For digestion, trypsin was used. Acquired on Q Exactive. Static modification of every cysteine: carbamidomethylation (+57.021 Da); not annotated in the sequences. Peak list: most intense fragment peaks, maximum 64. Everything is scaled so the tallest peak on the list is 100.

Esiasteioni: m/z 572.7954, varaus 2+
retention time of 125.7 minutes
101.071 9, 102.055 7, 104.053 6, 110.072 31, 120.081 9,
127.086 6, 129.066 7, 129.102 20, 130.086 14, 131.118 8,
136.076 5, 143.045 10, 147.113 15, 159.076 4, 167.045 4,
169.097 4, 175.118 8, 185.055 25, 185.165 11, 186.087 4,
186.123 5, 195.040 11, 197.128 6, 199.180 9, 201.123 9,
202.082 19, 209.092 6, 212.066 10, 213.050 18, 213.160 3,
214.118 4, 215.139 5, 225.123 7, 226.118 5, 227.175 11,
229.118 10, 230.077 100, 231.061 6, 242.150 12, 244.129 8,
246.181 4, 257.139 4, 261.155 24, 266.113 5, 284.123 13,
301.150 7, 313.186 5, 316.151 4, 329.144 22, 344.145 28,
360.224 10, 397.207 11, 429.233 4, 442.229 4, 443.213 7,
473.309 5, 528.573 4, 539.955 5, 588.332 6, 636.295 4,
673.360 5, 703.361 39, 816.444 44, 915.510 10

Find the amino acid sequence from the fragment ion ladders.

The 2+ precursor ion, m/z 572.7954, has neutral mass 1143.576 Da.

We read the y series from the C-terminus, starting from water plus a proton (19.018):
y1 147.113: +128.095 = K
y2 261.155: +114.042 = N
y3 360.224: +99.069 = V
y4 473.309: +113.085 = L/I
y5 588.332: +115.023 = D
y6 703.361: +115.029 = D
y7 816.444: +113.083 = L/I
y8 915.510: +99.066 = V
Gap from the last y ion to MH+: 229.07 = a mass that would fit D + N

For the b series, read from the N-terminus and start from a proton (1.007):
b2 230.077: +229.070 = a mass that would fit D + N
b3 329.144: +99.067 = V
b4 442.229: +113.085 = L/I

These steps get as far as (229.070 Da)VLDDLVNK, leaving the gaps open. L stands for leucine or isoleucine, which have the same mass.

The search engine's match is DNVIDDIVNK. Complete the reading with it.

229.070: DN, 229.070 by calculation
The peptide's calculated mass is 1143.577 Da.

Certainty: 99%
Marked peaks: 129.102: y1-H2O, 130.086: y1-NH3, 147.113: y1, 185.165: internal-VI-CO, 186.123: internal-NV-CO, 201.123: internal-ID-CO, 202.082: a2, 212.066: b2-H2O, 213.050: b2-NH3, 213.160: internal-VI, 214.118: internal-NV, 229.118: internal-ID, 230.077: b2, 231.061: internal-DD, 244.129: y2-NH3, 261.155: y2, 301.150: a3, 329.144: b3, 344.145: internal-IDD, 360.224: y3, 442.229: b4, 443.213: internal-VIDD, 473.309: y4, 588.332: y5, 703.361: y6, 816.444: y7, 915.510: y8